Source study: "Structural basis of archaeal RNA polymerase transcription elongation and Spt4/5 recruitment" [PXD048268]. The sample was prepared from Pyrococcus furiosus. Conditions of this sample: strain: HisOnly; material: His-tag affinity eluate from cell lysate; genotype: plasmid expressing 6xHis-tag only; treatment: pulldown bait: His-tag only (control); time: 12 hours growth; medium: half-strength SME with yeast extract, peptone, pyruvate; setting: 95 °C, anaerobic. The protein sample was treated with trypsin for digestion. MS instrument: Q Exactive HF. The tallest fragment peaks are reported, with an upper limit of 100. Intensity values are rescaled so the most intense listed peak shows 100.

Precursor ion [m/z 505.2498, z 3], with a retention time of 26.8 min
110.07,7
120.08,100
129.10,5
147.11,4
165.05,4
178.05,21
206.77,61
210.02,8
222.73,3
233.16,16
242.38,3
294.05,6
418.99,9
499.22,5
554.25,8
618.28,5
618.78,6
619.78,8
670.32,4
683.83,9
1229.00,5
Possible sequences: not identified
Measured neutral mass: 1512.728 Da